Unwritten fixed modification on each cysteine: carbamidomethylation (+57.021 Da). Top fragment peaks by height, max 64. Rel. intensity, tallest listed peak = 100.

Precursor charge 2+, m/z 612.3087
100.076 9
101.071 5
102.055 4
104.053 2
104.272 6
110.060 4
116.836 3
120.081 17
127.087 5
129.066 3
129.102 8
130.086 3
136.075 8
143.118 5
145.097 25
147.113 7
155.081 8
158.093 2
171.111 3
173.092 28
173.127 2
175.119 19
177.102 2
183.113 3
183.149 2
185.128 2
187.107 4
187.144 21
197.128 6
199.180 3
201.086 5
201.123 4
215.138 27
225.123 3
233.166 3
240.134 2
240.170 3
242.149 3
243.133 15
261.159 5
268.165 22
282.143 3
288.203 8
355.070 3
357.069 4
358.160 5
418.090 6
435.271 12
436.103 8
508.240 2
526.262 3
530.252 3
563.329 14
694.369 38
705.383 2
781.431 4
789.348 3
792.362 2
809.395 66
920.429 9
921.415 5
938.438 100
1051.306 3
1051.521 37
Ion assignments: 938.44 is y7 | 809.40 is y6 | 694.37 is y5 | 1051.52 is y8 | 173.09 is b2 | 215.14 is internal TI | 145.10 is a2 | 268.17 is b3-H2O | 187.14 is internal TI-CO | 175.12 is y1 | 120.08 is immonium F | 243.13 is internal IE | 563.33 is y4 | 435.27 is y3 | 920.43 is y7-H2O | 155.08 is b2-H2O | 288.20 is y2 | 197.13 is internal TI-H2O | 101.07 is immonium Q | 261.16 is internal FL | 358.16 is internal IED | 921.42 is y7-NH3 | 102.06 is immonium E | 233.17 is internal FL-CO | 789.35 is b7 | 526.26 is y8++ | 225.12 is internal IE-H2O | 104.05 is immonium M | 158.09 is y1-NH3 | 792.36 is y6-NH3
Possible sequences:
* ATIEDMQFLR (0.99)
Molecular formula: C53H86N14O17S | Share of listed intensity explained: 79% | Bond coverage: 8 of 9 | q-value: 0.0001 | Protein: Prefoldin subunit 3 (AXG93_517s1130, A0A176VI30) | Protein positions: 144-153 | Taxon: Marchantia polymorpha | Neutral mass: 1222.603 Da

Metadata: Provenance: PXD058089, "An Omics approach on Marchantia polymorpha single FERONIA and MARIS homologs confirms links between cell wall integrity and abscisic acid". Derived from Marchantia polymorpha. Recorded for this sample: run type: fraction series; material: thallus with rhizoids; pooled conditions: Tak-1, Tak-2, Mpfer-1, Mpmri-1; extract: strong cation exchange fractionation; fraction: SCX fraction 5. Digestion was done with trypsin. These are HCD spectra acquired on Q Exactive Plus.